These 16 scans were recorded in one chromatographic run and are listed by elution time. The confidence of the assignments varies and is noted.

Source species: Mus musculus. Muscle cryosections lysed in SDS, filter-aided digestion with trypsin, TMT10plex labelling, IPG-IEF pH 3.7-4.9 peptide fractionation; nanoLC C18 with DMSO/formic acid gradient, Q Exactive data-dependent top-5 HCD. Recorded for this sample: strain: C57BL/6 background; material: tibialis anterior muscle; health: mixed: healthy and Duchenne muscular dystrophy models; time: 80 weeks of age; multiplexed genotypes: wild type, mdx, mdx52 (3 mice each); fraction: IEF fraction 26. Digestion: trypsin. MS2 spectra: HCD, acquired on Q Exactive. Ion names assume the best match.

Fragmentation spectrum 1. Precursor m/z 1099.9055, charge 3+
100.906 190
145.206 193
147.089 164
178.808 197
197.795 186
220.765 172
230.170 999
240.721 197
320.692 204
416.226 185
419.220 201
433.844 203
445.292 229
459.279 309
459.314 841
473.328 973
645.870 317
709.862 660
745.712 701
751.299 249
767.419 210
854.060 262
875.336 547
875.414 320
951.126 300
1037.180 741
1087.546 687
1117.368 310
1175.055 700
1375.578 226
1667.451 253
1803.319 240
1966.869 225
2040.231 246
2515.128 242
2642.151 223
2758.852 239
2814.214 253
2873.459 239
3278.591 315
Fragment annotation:
whole tag 230.170
b(4)++ 459.279
y(4)++ 459.314
y(2)+ 473.328
y(7)++ 645.870
b(9)++ 709.862
y(9)++ 767.419
Best match: [TMT6plex]-QK[TMT6plex]SDAEEDGVTGSQDEEDSK[TMT6plex]PK[TMT6plex] as its M+2 isotope
Estimated probability: 90%
Matched intensity: 30% | Bond coverage: 6 of 21 | From protein: Calnexin (Canx, P35564) | Taxon: Mus musculus | Order not shown by the fragments: Q1-D4, A5-G9, V10-S13, Q14-D15, E16-D18, S19-K20, P21-K22

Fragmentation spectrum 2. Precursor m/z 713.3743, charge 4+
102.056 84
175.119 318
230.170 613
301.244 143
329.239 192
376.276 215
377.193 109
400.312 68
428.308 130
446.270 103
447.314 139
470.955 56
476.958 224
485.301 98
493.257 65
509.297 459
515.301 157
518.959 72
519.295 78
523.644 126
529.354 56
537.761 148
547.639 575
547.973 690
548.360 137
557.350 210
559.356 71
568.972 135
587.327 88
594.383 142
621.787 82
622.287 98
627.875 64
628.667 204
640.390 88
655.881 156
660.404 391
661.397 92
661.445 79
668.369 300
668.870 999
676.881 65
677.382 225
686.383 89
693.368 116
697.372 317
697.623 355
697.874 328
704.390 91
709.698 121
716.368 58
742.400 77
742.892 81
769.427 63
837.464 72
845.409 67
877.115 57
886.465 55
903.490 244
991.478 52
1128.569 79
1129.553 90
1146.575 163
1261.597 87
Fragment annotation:
imm E 102.056
y(1)+ 175.119
whole tag 230.170
a(1)+ 301.244
b(1)+ 329.239
a(2)+ 400.312
b(2)+ 428.308
y(4)+ 446.270
a(3)+ 529.354
b(3)+ 557.350
y(5)+ 559.356
b(10)+++ 568.972
b(4)-CH4SO+ 640.390
y(6)+ 660.404
prec-CH4SO++++ 697.372
prec-CH4SO++++ 13C 697.623
prec-CH4SO++++ 13C2 697.874
b(4)+ 704.390
y(16)+++ 716.368
b(5)-CH4SO+ 769.427
y(8)-NH3+ 886.465
y(8)+ 903.490
y(10)-H2O+ 1128.569
y(10)-NH3+ 1129.553
y(10)+ 1146.575
y(11)+ 1261.597
Best match: [TMT6plex]-VVEM[Oxidation]EQK[TMT6plex]RN[Deamidated]DQDQDTITGLR
Estimated probability: 45%
Close rivals: [TMT6plex]-VVEM[Oxidation]EQK[TMT6plex]RNDQDQDTITGLR as its M+1 isotope 30%; [TMT6plex]-VVEM[Oxidation]EQ[Deamidated]K[TMT6plex]RNDQDQDTITGLR 15%; [TMT6plex]-VVEM[Oxidation]EQK[TMT6plex]R[Deamidated]NDQDQDTITGLR 5%

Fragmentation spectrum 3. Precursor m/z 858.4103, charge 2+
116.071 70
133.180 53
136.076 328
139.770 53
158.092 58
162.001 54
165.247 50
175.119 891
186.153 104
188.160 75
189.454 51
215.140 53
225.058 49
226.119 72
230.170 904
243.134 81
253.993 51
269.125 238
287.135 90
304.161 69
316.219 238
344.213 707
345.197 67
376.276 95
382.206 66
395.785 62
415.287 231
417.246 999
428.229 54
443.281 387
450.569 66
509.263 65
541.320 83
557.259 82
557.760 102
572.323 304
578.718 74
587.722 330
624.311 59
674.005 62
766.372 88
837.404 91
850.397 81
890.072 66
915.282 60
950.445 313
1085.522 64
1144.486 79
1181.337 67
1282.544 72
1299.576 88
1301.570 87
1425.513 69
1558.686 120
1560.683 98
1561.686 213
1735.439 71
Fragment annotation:
imm Y 136.076
y(1)-NH3+ 158.092
y(1)+ 175.119
int(IE-CO) 215.140
whole tag 230.170
int(IE) 243.134
y(2)-NH3+ 287.135
y(2)+ 304.161
a(1)+ 316.219
b(1)+ 344.213
a(2)+ 415.287
y(3)+ 417.246
b(2)+ 443.281
b(3)+ 572.323
y(6)+ 766.372
b(6)+ 950.445
y(9)+ 1144.486
b(9)-NH3+ 1282.544
b(9)+ 1299.576
Best match: [TMT6plex]-NVETM[Dioxidation]NYADIER
Estimated probability: 85%
Matched intensity: 65% | Bond coverage: 7 of 11 | From protein: Dihydrolipoyllysine-residue succinyltransferase component of 2-oxoglutarate dehydrogenase complex, mitochondrial (Dlst, Q9D2G2) | Taxon: Mus musculus | Order not shown by the fragments: T4-N6, Y7-D9

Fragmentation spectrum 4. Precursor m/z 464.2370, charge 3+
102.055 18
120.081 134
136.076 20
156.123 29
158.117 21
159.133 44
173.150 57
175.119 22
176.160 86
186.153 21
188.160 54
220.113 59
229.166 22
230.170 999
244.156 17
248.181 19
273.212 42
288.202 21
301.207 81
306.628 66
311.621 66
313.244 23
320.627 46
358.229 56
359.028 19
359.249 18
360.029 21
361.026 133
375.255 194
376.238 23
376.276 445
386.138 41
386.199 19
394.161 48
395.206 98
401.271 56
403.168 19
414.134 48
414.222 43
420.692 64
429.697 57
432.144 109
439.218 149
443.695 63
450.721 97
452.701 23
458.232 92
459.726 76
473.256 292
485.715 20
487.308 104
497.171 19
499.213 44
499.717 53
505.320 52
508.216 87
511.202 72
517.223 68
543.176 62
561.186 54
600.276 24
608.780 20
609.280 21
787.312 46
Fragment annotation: -
Best match: unassigned

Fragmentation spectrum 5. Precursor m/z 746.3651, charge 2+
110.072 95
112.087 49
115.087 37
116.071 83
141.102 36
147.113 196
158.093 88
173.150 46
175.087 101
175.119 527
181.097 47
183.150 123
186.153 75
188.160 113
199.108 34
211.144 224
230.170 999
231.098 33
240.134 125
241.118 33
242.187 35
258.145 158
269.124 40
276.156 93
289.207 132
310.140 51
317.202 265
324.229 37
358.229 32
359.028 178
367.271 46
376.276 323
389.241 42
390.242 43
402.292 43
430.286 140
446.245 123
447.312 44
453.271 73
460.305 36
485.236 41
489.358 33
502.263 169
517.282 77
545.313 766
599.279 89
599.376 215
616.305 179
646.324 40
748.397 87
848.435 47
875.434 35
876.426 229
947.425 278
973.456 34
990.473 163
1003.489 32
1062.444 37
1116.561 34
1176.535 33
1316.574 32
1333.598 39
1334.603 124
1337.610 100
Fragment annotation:
imm R-NH3 112.087
y(1)-NH3+ 158.093
y(1)+ 175.119
int(PT-H2O) 181.097
int(PT) 199.108
whole tag 230.170
int(TE) 231.098
a(1)+ 289.207
b(1)+ 317.202
a(2)+ 402.292
b(2)+ 430.286
y(4)-NH3+ 485.236
y(4)+ 502.263
b(3)+ 545.313
y(5)-NH3+ 599.279
y(5)+ 616.305
a(5)+ 848.435
b(5)+ 876.426
y(7)+ 947.425
b(6)+ 990.473
y(8)+ 1062.444
Best match: [TMT6plex]-SLDW[Oxidation]ENPTER
Estimated probability: 65%

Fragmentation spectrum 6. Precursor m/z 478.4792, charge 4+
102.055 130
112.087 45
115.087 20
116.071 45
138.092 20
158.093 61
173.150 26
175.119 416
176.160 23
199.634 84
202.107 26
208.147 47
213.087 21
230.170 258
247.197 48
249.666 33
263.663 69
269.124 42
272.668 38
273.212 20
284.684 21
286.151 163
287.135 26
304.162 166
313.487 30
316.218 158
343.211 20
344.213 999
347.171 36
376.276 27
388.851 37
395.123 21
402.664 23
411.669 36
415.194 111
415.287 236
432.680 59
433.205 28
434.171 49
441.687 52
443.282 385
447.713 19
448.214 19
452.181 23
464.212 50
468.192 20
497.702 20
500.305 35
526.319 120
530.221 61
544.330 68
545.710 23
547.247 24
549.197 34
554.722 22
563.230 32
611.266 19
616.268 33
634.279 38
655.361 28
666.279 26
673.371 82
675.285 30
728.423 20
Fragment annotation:
imm E 102.055
imm R-NH3 112.087
y(1)-NH3+ 158.093
y(1)+ 175.119
whole tag 230.170
y(2)-H2O+ 286.151
y(2)-NH3+ 287.135
y(2)+ 304.162
a(1)+ 316.218
b(1)+ 344.213
int(LNE[Cation:Ca]) 395.123
y(3)-H2O+ 415.194
a(2)+ 415.287
y(3)+ 433.205
b(2)+ 443.282
b(3)-H2O+ 526.319
y(4)-NH3+ 530.221
b(3)+ 544.330
y(4)+ 547.247
y(9)++ 563.230
y(5)-H2O+ 616.268
y(5)+ 634.279
b(4)-H2O+ 655.361
b(4)+ 673.371
y(11)-H2O++ 675.285
Best match: [TMT6plex]-NVTELNEPLSNEER with a calcium ion in place of two protons (+37.947 Da); the site is not settled
Estimated probability: 90%
From protein: 14-3-3 protein gamma (Ywhag, P61982) | Taxon: Mus musculus

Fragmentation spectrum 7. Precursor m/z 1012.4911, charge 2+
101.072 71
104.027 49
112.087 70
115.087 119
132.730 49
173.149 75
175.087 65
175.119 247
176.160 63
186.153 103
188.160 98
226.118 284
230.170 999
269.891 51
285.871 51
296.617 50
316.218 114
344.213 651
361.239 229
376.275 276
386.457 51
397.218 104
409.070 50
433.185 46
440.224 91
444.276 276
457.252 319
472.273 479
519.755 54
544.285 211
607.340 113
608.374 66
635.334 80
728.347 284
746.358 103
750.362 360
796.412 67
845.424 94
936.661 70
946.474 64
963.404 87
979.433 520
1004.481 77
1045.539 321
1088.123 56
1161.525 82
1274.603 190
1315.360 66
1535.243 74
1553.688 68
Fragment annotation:
imm Q 101.072
imm R-NH3 112.087
y(1)+ 175.119
int(PQ) 226.118
whole tag 230.170
a(1)+ 316.218
b(1)+ 344.213
y(4)-NH3+ 440.224
a(2)+ 444.276
y(4)+ 457.252
b(2)+ 472.273
y(5)+ 544.285
a(3)+ 607.340
b(3)+ 635.334
y(6)-H2O+ 728.347
y(6)+ 746.358
b(4)+ 750.362
y(7)+ 845.424
y(8)+ 946.474
b(6)+ 979.433
y(9)+ 1045.539
b(8)-H2O+ 1161.525
y(11)+ 1274.603
Best match: [TMT6plex]-NQYDNDVTVW[Oxidation]SPQGR
Estimated probability: 90%
Matched intensity: 73% | Bond coverage: 11 of 14 | From protein: Proteasome subunit alpha type-1 (Psma1, Q9R1P4) | Taxon: Mus musculus | Order not shown by the fragments: N5-D6, P12-G14

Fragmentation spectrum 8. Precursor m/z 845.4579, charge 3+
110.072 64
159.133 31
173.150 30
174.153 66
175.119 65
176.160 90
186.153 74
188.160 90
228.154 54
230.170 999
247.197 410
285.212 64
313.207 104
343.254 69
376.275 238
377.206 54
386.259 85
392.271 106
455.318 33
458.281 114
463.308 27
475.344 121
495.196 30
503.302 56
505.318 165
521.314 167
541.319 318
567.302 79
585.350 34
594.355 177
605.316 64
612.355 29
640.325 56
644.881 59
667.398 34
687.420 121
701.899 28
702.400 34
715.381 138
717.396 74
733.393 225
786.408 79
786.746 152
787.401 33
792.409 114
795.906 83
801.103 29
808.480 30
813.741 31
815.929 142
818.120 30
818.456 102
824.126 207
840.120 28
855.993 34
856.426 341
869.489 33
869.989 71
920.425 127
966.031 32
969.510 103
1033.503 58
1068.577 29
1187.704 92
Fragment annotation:
whole tag 230.170
y(1)+ 376.275
b(1)+ 377.206
y(2)+ 505.318
b(3)-CH4SO+ 541.319
y(6)-H2O++ 585.350
y(6)++ 594.355
b(3)+ 605.316
b(4)-CH4SO+ 612.355
y(7)++ 644.881
y(8)++ 701.899
y(8)++ 13C 702.400
y(4)-H2O+ 715.381
y(4)+ 733.393
prec-CH4SO+++ 824.126
b(6)-CH4SO+ 856.426
b(6)+ 920.425
b(7)-CH4SO+ 969.510
b(7)+ 1033.503
b(8)-CH4SO+ 1068.577
y(6)+ 1187.704
Best match: [TMT6plex]-M[Oxidation]LDAEDIVNTPK[TMT6plex]P[Oxidation]DEK[TMT6plex]
Estimated probability: 45%
Close rivals: [TMT6plex]-M[Oxidation]LDAEDIVNTP[Oxidation]K[TMT6plex]PDEK[TMT6plex] 10%

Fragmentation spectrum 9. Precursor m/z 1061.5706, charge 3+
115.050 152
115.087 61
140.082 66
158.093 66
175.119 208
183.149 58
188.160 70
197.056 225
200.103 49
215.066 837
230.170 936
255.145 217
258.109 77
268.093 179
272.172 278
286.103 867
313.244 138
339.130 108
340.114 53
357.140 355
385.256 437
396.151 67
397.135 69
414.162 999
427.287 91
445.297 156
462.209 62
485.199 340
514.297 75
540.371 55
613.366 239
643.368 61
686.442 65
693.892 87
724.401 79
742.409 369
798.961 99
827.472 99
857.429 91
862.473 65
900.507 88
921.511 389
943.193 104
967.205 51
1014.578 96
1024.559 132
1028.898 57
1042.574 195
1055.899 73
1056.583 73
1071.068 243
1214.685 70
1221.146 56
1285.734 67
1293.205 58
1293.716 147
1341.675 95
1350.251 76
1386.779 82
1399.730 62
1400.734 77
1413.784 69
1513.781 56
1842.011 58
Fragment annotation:
y(1)-NH3+ 158.093
y(1)+ 175.119
int(AAG) 200.103
whole tag 230.170
y(2)-NH3+ 255.145
y(2)+ 272.172
y(3)+ 385.256
y(4)+ 514.297
y(5)+ 613.366
y(9)++ 643.368
y(10)++ 693.892
y(6)-H2O+ 724.401
y(6)+ 742.409
y(12)++ 798.961
y(13)++ 827.472
y(7)+ 857.429
y(15)++ 921.511
a(8)+ 1014.578
b(8)-H2O+ 1024.559
b(8)+ 1042.574
prec-NH3+++ 1055.899
y(18)++ 1071.068
y(8)+ 1214.685
b(20)++ 1221.146
y(9)+ 1285.734
b(11)+ 1341.675
y(10)+ 1386.779
b(23)++ 1399.730
y(15)+ 1842.011
Best match: [TMT6plex]-NAAGAISK[Succinyl]PSDSTGPITAK[TMT6plex]DEVELPR
Estimated probability: 85%
Matched intensity: 45% | Bond coverage: 14 of 25 | From protein: Titin (Ttn, A2ASS6) | Taxon: Mus musculus | Order not shown by the fragments: N1-K8, P9-D11, S12-T13, P15-I16

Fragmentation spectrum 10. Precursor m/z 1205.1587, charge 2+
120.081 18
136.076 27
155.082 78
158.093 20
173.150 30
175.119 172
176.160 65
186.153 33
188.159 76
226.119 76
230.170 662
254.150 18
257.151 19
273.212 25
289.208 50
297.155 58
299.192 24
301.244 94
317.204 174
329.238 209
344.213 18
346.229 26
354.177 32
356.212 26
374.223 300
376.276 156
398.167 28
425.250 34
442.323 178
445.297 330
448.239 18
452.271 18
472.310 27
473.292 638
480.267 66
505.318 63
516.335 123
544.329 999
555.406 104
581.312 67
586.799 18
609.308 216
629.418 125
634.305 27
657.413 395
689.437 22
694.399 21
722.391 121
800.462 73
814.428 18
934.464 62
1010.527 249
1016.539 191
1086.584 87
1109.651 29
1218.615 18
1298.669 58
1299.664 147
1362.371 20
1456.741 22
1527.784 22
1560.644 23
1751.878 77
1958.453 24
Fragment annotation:
int(PG) 155.082
y(1)-NH3+ 158.093
y(1)+ 175.119
int(PGA) 226.119
whole tag 230.170
int(GVP) 254.150
a(1)+ 289.208
int(PGAA) 297.155
b(1)+ 317.204
a(2)+ 346.229
int(PGAAG) 354.177
b(2)-H2O+ 356.212
b(2)+ 374.223
a(3)+ 445.297
b(3)+ 473.292
a(4)+ 516.335
b(4)+ 544.329
a(5)+ 629.418
b(5)+ 657.413
y(8)+ 800.462
y(10)+ 1016.539
b(11)+ 1109.651
y(13)+ 1299.664
y(19)+ 1751.878
Best match: [TMT6plex]-SGVALPGAAGVPADSEAGLLEAAR as its M+1 isotope
Estimated probability: 90%
Matched intensity: 67% | Bond coverage: 9 of 23 | From protein: Inactive phospholipase C-like protein 1 (Plcl1, Q3USB7) | Taxon: Mus musculus | Order not shown by the fragments: P6-V11, P12-D14, S15-E16, A17-A23

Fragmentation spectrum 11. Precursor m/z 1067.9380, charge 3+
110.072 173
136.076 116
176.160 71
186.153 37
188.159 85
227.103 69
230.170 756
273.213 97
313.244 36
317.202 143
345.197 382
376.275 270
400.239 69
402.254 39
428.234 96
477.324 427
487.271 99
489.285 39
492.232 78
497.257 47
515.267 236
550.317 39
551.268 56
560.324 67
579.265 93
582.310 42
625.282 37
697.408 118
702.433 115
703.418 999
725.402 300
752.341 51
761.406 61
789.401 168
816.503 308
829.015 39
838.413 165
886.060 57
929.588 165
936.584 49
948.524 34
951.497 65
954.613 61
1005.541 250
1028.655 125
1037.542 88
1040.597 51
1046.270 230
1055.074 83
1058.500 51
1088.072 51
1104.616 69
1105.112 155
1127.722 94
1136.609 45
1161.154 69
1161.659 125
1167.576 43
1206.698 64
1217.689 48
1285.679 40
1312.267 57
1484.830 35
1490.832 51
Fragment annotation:
int(PE) 227.103
whole tag 230.170
a(1)+ 317.202
b(1)+ 345.197
y(1)+ 376.275
y(5)-NH3++ 400.239
b(2)-CH4SO+ 428.234
y(2)+ 477.324
b(2)+ 492.232
b(3)-CH4SO+ 515.267
a(3)+ 551.268
b(3)+ 579.265
y(4)+ 703.418
b(5)-CH4SO+ 725.402
a(5)+ 761.406
b(5)+ 789.401
y(5)+ 816.503
y(11)++ 829.015
y(6)+ 929.588
b(7)-CH4SO+ 951.497
y(7)+ 1028.655
b(15)++ 1037.542
prec-CH4SO+++ 1046.270
y(8)+ 1127.722
b(17)++ 1136.609
b(9)-CH4SO+ 1167.576
y(18)++ 1206.698
Best match: [TMT6plex]-DM[Oxidation]SPLPESEVTLGK[TMT6plex]DVVILPETK[TMT6plex] as its M+1 isotope
Estimated probability: 99%
Matched intensity: 66% | Bond coverage: 12 of 22 | From protein: Microtubule-associated protein 4 (Map4, P27546) | Taxon: Mus musculus | Order not shown by the fragments: P4-L5, P6-L12, G13-D15, P20-E21

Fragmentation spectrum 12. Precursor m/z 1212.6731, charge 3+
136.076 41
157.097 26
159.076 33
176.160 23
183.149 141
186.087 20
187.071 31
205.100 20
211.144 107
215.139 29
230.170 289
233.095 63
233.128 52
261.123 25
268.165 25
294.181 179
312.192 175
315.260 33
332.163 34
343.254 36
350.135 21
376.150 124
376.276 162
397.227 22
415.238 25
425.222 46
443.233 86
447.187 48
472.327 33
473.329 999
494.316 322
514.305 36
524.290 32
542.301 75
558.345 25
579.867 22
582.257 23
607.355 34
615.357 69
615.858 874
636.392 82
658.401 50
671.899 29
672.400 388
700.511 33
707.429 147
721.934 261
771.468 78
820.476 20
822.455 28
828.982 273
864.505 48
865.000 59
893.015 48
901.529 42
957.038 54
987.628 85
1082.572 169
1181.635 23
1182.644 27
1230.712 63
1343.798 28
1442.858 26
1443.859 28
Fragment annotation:
imm Y 136.076
int(AD-CO) 159.076
int(PL-CO) 183.149
int(GQ) 186.087
int(AD) 187.071
int(TM-CO) 205.100
int(PL) 211.144
int(LT) 215.139
whole tag 230.170
int(TM) 233.095
int(PY-CO) 233.128
int(PY) 261.123
int(PLT-H2O) 294.181
int(PLT) 312.192
a(1)+ 315.260
int(TMV) 332.163
b(1)+ 343.254
int(YDA) 350.135
int(PYD) 376.150
y(1)+ 376.276
int(PLTM) 443.233
int(PYDA) 447.187
y(2)+ 473.329
b(5)++ 494.316
int(PLTMV) 542.301
b(6)++ 558.345
b(7)++ 615.858
y(3)+ 636.392
b(8)++ 672.400
b(2)+ 700.511
y(4)+ 707.429
b(9)++ 721.934
b(10)++ 771.468
b(11)-NH3++ 820.476
y(5)+ 822.455
b(11)++ 828.982
b(12)++ 864.505
b(12)++ 13C 865.000
b(13)++ 893.015
b(14)++ 957.038
b(5)+ 987.628
y(7)+ 1082.572
y(8)+ 1181.635
y(8)+ 13C 1182.644
b(7)+ 1230.712
b(8)+ 1343.798
b(9)+ 1442.858
b(9)+ 13C 1443.859
Best match: [TMT6plex]-IK[TMT6plex]TADQDLVVDAGQPLTMVVPYDAYPK[TMT6plex] as its M+1 isotope
Estimated probability: 99%
Matched intensity: 92% | Bond coverage: 19 of 26 | From protein: Titin (Ttn, A2ASS6) | Taxon: Mus musculus | Order not shown by the fragments: T3-D5, P15-V19, P21-Y22

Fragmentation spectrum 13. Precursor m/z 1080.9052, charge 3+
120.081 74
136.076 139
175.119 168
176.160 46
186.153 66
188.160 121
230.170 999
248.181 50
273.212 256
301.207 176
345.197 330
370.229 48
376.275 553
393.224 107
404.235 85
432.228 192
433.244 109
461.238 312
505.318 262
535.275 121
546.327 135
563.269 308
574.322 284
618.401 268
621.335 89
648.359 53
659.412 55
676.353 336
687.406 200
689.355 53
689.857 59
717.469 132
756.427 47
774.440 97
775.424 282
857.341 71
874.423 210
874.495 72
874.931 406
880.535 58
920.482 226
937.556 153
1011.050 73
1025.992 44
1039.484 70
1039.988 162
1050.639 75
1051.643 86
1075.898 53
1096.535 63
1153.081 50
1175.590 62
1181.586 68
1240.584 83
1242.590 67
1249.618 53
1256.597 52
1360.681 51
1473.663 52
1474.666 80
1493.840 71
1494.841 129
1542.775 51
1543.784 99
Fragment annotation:
imm Y 136.076
whole tag 230.170
b(1)+ 345.197
y(1)+ 376.275
a(2)+ 404.235
b(2)+ 432.228
int(LGYV) 433.244
y(2)+ 505.318
a(3)+ 535.275
b(3)+ 563.269
y(3)+ 618.401
a(4)+ 648.359
b(4)+ 676.353
b(9)++ 689.355
b(9)++ 13C 689.857
y(4)+ 717.469
b(5)+ 775.424
b(13)++ 874.423
b(6)+ 874.495
b(13)++ 13C 874.931
y(5)+ 880.535
y(6)+ 937.556
b(17)++ 1039.484
b(17)++ 13C 1039.988
y(7)+ 1050.639
y(7)+ 13C 1051.643
y(19)-NH3++ 1175.590
b(9)-NH3+ 1360.681
y(12)+ 1493.840
Best match: [TMT6plex]-DSMIVVW[Dioxidation]ERPASDGGSEILGYVLEK[TMT6plex]
Estimated probability: 85%
Matched intensity: 61% | Bond coverage: 16 of 24 | From protein: Titin (Ttn, A2ASS6) | Taxon: Mus musculus | Order not shown by the fragments: W7-R9, P10-D13, G14-E17

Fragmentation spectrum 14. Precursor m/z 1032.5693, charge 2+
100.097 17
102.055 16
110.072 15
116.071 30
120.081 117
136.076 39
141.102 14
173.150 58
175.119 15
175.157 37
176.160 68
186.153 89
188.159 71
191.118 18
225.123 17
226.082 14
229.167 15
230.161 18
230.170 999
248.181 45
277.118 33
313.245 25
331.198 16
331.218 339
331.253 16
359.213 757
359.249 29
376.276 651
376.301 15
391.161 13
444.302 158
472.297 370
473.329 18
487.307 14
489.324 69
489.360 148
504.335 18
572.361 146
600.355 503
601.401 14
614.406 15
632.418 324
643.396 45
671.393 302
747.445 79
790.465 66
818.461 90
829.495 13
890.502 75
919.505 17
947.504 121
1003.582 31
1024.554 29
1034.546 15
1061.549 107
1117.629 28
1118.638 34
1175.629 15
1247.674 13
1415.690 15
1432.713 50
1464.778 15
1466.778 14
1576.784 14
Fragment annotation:
imm E 102.055
imm F 120.081
whole tag 230.170
int(FE) 277.118
a(1)+ 331.218
b(1)+ 359.213
y(1)-NH3+ 359.249
y(1)+ 376.276
int(FEN) 391.161
a(2)+ 444.302
b(2)+ 472.297
y(2)+ 489.360
a(3)+ 572.361
b(3)+ 600.355
y(3)-H2O+ 614.406
y(3)+ 632.418
a(4)+ 643.396
b(4)+ 671.393
y(4)+ 747.445
a(5)+ 790.465
b(5)+ 818.461
y(5)+ 890.502
a(6)+ 919.505
b(6)+ 947.504
y(6)+ 1003.582
b(7)+ 1061.549
y(7)+ 1117.629
y(7)+ 13C 1118.638
b(10)-NH3+ 1415.690
b(10)+ 1432.713
y(10)+ 1464.778
Best match: [TMT6plex]-ELQAFENIE[Methyl]DE[Methyl]IK[TMT6plex]
Estimated probability: 90%
Matched intensity: 86% | Bond coverage: 12 of 12 | From protein: Calsequestrin-1 (Casq1, O09165) | Taxon: Mus musculus | Order not shown by the fragments: none

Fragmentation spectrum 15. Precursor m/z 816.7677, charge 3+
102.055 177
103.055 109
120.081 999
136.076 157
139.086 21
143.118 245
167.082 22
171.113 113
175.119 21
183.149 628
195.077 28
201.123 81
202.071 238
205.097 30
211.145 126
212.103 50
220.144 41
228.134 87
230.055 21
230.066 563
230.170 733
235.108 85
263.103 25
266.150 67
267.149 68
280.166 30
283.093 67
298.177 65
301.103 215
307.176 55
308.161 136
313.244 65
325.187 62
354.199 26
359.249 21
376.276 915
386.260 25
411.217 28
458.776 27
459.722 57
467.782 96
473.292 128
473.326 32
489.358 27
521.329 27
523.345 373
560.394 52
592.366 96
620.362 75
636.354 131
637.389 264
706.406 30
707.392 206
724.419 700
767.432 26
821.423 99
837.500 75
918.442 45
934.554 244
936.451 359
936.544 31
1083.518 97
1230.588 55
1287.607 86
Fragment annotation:
imm E 102.055
imm F 120.081
imm Y 136.076
int(GI-CO) 143.118
int(GI) 171.113
int(PI-CO) 183.149
int(IS) 201.123
int(FG) 205.097
int(PI) 211.145
int(NP) 212.103
int(IN) 228.134
whole tag 230.170
int(AY) 235.108
int(DF) 263.103
int(PIS-H2O) 280.166
int(PIS) 298.177
int(INP) 325.187
y(4)-NH3++ 354.199
y(1)-NH3+ 359.249
y(1)+ 376.276
b(4)++ 411.217
y(6)-H2O++ 458.776
b(5)-H2O++ 459.722
y(6)++ 467.782
y(2)+ 523.345
y(3)-NH3+ 620.362
y(3)+ 637.389
y(4)-H2O+ 706.406
y(4)-NH3+ 707.392
y(4)+ 724.419
b(4)+ 821.423
y(5)+ 837.500
b(5)-H2O+ 918.442
y(6)+ 934.554
b(5)+ 936.451
b(6)+ 1083.518
b(7)+ 1230.588
b(8)+ 1287.607
Best match: [TMT6plex]-EAYK[Succinyl]DFFGINPISNFK[TMT6plex]
Estimated probability: 90%
Matched intensity: 77% | Bond coverage: 11 of 15 | From protein: Sarcalumenin (Srl, Q7TQ48) | Taxon: Mus musculus | Order not shown by the fragments: E1-K4, I9-N10

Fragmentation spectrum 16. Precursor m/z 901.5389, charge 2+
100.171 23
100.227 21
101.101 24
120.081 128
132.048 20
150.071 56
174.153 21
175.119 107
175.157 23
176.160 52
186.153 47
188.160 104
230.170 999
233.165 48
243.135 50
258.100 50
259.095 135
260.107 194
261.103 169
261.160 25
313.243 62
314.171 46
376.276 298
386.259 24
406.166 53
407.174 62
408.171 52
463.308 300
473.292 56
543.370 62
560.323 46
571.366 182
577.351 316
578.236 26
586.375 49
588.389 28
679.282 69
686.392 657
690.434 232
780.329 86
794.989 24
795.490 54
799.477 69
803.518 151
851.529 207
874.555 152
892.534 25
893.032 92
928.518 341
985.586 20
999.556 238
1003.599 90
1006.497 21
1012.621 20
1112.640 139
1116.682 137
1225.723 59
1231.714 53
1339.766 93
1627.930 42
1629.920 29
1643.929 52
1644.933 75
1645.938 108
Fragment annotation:
whole tag 230.170
int(LE) 243.135
int(LEA) 314.171
y(1)+ 376.276
y(2)+ 463.308
a(2)+ 543.370
y(3)-NH3+ 560.323
b(2)+ 571.366
y(3)+ 577.351
b(3)+ 686.392
y(4)+ 690.434
b(4)+ 799.477
y(5)+ 803.518
y(6)+ 874.555
prec-H2O++ 892.534
prec-NH3++ 893.032
b(5)+ 928.518
y(7)-H2O+ 985.586
b(6)+ 999.556
y(7)+ 1003.599
b(7)+ 1112.640
y(8)+ 1116.682
b(8)+ 1225.723
y(9)+ 1231.714
b(9)+ 1339.766
Best match: [TMT6plex]-LK[Succinyl]DLEALLNSK[TMT6plex]
Estimated probability: 90%
Matched intensity: 66% | Bond coverage: 9 of 10 | From protein: Prelamin-A/C (Lmna, P48678) | Taxon: Mus musculus | Order not shown by the fragments: L1-K2